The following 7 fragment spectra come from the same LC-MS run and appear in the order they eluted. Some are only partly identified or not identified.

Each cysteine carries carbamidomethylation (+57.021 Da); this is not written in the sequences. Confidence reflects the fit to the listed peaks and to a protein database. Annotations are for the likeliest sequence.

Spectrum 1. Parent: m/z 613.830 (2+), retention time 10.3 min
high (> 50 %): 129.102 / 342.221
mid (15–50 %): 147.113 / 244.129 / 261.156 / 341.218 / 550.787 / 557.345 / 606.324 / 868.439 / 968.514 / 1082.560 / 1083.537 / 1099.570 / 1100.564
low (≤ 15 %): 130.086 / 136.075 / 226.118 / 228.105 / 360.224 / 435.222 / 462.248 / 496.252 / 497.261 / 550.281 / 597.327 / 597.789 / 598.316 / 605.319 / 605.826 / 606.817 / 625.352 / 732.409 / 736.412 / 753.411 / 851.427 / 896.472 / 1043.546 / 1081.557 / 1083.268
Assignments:
147.113 y1
261.156 y2
360.224 y3
496.252 b4
129.102 y1-H2O
130.086 y1-NH3
244.129 y2-NH3
605.319 prec-NH3^2
136.075 immonium Y
Possible sequences:
1. KGFYKQDVNK	high
From protein: Mitogen-activated protein kinase 13 (MAPK13, O15264) | Location: 7-16 | Residues whose order the peaks leave open: K1-Y4, K5-D7

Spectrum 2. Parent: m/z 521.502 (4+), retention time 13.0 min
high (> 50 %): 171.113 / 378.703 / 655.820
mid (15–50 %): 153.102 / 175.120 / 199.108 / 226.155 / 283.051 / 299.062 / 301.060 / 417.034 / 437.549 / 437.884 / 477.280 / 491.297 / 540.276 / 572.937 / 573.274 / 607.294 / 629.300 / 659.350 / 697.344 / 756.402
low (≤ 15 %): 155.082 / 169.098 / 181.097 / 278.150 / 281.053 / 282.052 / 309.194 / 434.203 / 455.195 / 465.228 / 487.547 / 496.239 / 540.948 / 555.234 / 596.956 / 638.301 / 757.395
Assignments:
175.120 y1
434.203 y4
659.350 y6
756.402 y7
378.703 y7^2
607.294 y12^2
655.820 y13^2
437.549 y13^3
572.937 y16^3
496.239 y19^4
199.108 b2
697.344 y14-H3PO4^2
181.097 b2-H2O
278.150 b3-H2O
171.113 a2
169.098 internal PA
226.155 internal PK
491.297 internal PPAPK
573.274 y16^3 M+1
Possible sequences:
1. TPPAPKT[Phospho]PPSSGEPPKSGDR	moderate
2. T[Phospho]PPAPKTPPSSGEPPKSGDR	very low
From protein: Microtubule-associated protein tau (MAPT, P10636) | Location: 492-511

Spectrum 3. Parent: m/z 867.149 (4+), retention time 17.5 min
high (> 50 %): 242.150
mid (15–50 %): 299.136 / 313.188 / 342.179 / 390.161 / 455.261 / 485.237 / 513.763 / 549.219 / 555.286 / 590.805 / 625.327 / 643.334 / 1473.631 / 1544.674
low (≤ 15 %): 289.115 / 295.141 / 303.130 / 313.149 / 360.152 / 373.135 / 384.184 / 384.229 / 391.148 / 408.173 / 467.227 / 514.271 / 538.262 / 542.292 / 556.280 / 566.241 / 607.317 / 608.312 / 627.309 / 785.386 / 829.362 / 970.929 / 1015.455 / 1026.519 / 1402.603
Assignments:
408.173 y4
566.241 y6
242.150 b2
313.188 b3
384.229 b4
455.261 b5
542.292 b6
643.334 b7
1026.519 b11
303.130 y3-H2O
390.161 y4-H2O
391.148 y4-NH3
549.219 y6-NH3
625.327 b7-H2O
289.115 internal SNS
295.141 internal PTN-H2O
313.149 internal PTN
342.179 internal QAAA
360.152 internal SASN
485.237 internal PTNAT
Possible sequences:
1. IQAAASTPTNATAASDANTGDRGQTNNAASASASNST	high
From protein: Glycogen synthase kinase-3 beta (GSK3B, P49841) | Location: 384-420 | Residues whose order the peaks leave open: I1-Q2, P8-A11, T12-A31, S32-A33, S34-T37

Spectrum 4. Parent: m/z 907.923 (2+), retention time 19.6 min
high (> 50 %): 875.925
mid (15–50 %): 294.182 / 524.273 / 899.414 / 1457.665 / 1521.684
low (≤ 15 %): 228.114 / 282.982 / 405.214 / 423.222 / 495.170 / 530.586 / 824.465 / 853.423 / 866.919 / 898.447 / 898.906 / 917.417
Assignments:
294.182 y2
423.222 y3
524.273 y4
898.447 y7
917.417 b7
1521.684 b12
405.214 y3-H2O
853.423 b7-CH4SO
1457.665 b12-CH4SO
875.925 prec-CH4SO^2
898.906 prec-H2O^2
899.414 prec-NH3^2
Possible sequences:
1. EQIREM[Oxidation]NPNYTEFK	high
Residues whose order the peaks leave open: E1-N7, P8-Y10, F13-K14

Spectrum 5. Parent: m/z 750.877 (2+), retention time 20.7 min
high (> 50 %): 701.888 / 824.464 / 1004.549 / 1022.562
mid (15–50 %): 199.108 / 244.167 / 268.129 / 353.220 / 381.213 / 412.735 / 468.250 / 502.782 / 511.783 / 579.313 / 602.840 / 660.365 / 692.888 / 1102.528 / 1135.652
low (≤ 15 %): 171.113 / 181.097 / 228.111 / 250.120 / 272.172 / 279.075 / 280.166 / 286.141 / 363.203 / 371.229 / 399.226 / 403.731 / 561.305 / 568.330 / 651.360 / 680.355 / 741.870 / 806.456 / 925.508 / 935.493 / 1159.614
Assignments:
244.167 y2
824.464 y7
412.735 y7^2
925.508 y8
1022.562 y9
511.783 y9^2
1135.652 y10
568.330 y10^2
199.108 b2
806.456 y7-H2O
403.731 y7-H2O^2
1004.549 y9-H2O
502.782 y9-H2O^2
602.840 y11-H3PO4^2
651.360 y12-H3PO4^2
181.097 b2-H2O
268.129 b3-H3PO4
381.213 b4-H3PO4
579.313 b6-H3PO4
1159.614 b11-H3PO4
171.113 a2
701.888 prec-H3PO4^2
741.870 prec-H2O^2
Possible sequences:
1. TPS[Phospho]LPTPPTREPK	low
2. TPSLPT[Phospho]PPTREPK	very low
3. T[Phospho]PSLPTPPTREPK	very low
From protein: Microtubule-associated protein tau (MAPT, P10636) | Location: 529-541

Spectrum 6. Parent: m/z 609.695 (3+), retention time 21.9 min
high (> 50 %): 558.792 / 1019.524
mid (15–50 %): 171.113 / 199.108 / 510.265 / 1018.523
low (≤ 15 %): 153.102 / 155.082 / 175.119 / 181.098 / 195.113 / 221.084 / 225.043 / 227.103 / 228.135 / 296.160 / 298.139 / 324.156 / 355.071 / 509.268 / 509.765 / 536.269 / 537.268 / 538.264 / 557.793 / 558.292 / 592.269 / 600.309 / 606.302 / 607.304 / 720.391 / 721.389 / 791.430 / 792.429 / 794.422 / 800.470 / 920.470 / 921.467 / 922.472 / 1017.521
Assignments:
800.470 y14^2
228.135 b2
558.292 y5-NH3
Possible sequences:
1. VQIINKKLDLSNVQSK	low

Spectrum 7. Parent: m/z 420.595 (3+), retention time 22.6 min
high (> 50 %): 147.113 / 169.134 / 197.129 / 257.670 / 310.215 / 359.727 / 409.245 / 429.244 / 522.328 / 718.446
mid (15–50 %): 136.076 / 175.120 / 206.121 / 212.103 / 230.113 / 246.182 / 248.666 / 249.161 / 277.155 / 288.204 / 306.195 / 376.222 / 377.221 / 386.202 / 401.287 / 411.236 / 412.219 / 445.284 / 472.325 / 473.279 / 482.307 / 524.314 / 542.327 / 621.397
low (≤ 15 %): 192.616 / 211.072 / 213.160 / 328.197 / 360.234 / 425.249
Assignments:
147.113 y1
246.182 y2
409.245 y3
522.328 y4
621.397 y5
718.446 y6
359.727 y6^2
328.197 b3
429.244 b4
542.327 b5
411.236 b4-H2O
412.219 b4-NH3
206.121 b4-H2O^2
524.314 b5-H2O
169.134 internal PV-CO
197.129 internal PV
212.103 internal QT-H2O
213.160 internal VI
230.113 internal QT
249.161 internal IY-CO
277.155 internal IY
376.222 internal VIY
473.279 internal PVIY
136.076 immonium Y
Possible sequences:
1. AKQTLPVIYVK	very high
From protein: Glycogen synthase kinase-3 beta (GSK3B, P49841) | Location: 149-159 | Residues whose order the peaks leave open: A1-Q3

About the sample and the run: The sample comes from Homo sapiens. The study asks how tau filament core structure and phosphorylation of the disordered fuzzy coat affect tau seeding in primary neurons and mice. For the proteomics part, tau was phosphorylated in vitro with single kinases (CK1 delta, GSK3 beta, SAPK4) or a combination of all three. Excised gel bands were analysed by LC-MS/MS to map phosphorylation sites against untreated tau, with one run per treatment. The sample: treatment: GSK3 beta + SAPK4 (MAPK13) + CK1 delta kinases. Digest: trypsin. Mass spectrometer Orbitrap Exploris 480, fragmentation HCD.